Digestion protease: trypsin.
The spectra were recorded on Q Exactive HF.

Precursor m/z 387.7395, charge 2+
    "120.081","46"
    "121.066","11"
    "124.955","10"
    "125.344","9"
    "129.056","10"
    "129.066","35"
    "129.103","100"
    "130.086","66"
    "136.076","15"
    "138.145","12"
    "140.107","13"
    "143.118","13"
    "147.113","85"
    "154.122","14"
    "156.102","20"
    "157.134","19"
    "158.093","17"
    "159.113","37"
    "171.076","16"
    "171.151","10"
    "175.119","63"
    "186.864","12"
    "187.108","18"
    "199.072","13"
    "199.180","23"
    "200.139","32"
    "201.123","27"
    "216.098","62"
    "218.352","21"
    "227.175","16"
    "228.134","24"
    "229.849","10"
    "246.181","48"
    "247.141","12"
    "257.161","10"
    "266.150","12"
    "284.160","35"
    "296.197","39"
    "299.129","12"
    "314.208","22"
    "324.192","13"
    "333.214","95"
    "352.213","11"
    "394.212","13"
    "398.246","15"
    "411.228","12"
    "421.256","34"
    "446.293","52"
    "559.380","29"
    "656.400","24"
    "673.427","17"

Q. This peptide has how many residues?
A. A total of 7 residues.

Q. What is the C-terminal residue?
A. Lysine, symbol K.

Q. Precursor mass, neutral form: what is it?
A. Mass (neutral) 773.464 Da, computed as (m/z − 1.00728) × 2.

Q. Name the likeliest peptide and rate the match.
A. TNLLSVK
Probability correct: 99%

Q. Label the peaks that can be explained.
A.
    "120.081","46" unknown
    "121.066","11" unknown
    "124.955","10" unknown
    "125.344","9" unknown
    "129.056","10" unknown
    "129.066","35" unknown
    "129.103","100" y1-H2O
    "130.086","66" y1-NH3
    "136.076","15" unknown
    "138.145","12" unknown
    "140.107","13" unknown
    "143.118","13" unknown
    "147.113","85" y1
    "154.122","14" unknown
    "156.102","20" unknown
    "157.134","19" unknown
    "158.093","17" unknown
    "159.113","37" unknown
    "171.076","16" unknown
    "171.151","10" unknown
    "175.119","63" unknown
    "186.864","12" unknown
    "187.108","18" unknown
    "199.072","13" b2-NH3
    "199.180","23" unknown
    "200.139","32" unknown
    "201.123","27" unknown
    "216.098","62" b2
    "218.352","21" unknown
    "227.175","16" unknown
    "228.134","24" unknown
    "229.849","10" unknown
    "246.181","48" y2
    "247.141","12" unknown
    "257.161","10" unknown
    "266.150","12" unknown
    "284.160","35" unknown
    "296.197","39" internal LLS-H2O
    "299.129","12" unknown
    "314.208","22" internal LLS
    "324.192","13" unknown
    "333.214","95" y3
    "352.213","11" unknown
    "394.212","13" unknown
    "398.246","15" unknown
    "411.228","12" unknown
    "421.256","34" unknown
    "446.293","52" y4
    "559.380","29" y5
    "656.400","24" y6-NH3
    "673.427","17" y6

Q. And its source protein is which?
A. Alkaline protease 1 (alp1, P28296, Aspergillus fumigatus), residues 212 to 218; number of other genes with the same peptide: 3.

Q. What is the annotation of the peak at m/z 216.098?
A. That's b2 at m/z 216.098, in other words the first 2 residues (TN), charge 1+.

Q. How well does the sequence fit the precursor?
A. The theoretical m/z is 387.7396, which gives an error of -0.3 ppm.

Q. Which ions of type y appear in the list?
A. y1, y2, y3, y4, y5 and y6.